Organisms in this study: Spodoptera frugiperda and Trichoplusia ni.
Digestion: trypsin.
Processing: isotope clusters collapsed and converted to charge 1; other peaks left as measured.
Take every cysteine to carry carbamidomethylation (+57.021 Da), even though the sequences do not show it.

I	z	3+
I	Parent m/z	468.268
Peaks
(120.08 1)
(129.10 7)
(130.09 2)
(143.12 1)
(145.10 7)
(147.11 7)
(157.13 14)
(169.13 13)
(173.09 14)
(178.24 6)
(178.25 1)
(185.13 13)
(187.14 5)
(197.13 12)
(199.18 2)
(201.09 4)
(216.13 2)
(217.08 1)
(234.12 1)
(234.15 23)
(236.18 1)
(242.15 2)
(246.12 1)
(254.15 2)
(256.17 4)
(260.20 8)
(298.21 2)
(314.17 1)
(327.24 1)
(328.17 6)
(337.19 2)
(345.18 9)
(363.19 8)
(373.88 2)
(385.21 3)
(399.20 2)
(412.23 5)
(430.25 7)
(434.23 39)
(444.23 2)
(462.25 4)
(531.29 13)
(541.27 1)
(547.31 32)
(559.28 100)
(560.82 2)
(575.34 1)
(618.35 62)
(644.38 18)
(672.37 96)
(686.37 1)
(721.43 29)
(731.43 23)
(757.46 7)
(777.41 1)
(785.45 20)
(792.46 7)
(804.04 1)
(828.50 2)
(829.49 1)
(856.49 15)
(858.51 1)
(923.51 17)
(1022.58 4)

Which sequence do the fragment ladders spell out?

The precursor at m/z 468.268, charge 3+, has a neutral mass of 1401.782 Da.

With water plus a proton (19.018) as the starting point, the y ladder from the C-terminus reads:
y1 147.11: +128.09 = K
y2 234.15: +87.04 = S
y3 363.19: +129.04 = E
y4 434.23: +71.04 = A
y5 547.31: +113.08 = L/I
y6 618.35: +71.04 = A
y7 731.43: +113.08 = L/I
Last y ion to whole peptide (MH+): 671.36 = a gap of unknown composition

b ions in order from the N-terminus, measured from a proton (1.007):
b? 430.25: +429.24 = a gap of unknown composition
b? 559.28: +129.03 = E
b? 672.37: +113.09 = L/I
b? 785.45: +113.08 = L/I
b? 856.49: +71.04 = A

Reading, N- to C-terminus: [429.24 Da]ELLALAESK (unresolved stretches are given as masses). I and L are not distinguished.

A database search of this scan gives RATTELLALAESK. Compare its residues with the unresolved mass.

429.24 Da is RATT, whose residues add up to 429.234.
Calculated mass 1401.783 Da; observed 1401.782 Da.

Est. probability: 0.99
Assigned peaks: 129.10 = y1-H2O, 130.09 = y1-NH3, 147.11 = y1, 157.13 = internal-LA-CO, 173.09 = y3-H2O(2+), 185.13 = internal-LA, 201.09 = internal-AE, 216.13 = y2-H2O, 217.08 = internal-ES, 234.15 = y2, 256.17 = internal-ALA, 314.17 = internal-LAE, 345.18 = y3-H2O, 363.19 = y3, 385.21 = internal-ALAE, 412.23 = b4-H2O, 430.25 = b4, 434.23 = y4, 531.29 = a5, 541.27 = b5-H2O, 547.31 = y5, 559.28 = b5, 618.35 = y6, 644.38 = a6, 672.37 = b6, 731.43 = y7, 757.46 = a7, 785.45 = b7, 856.49 = b8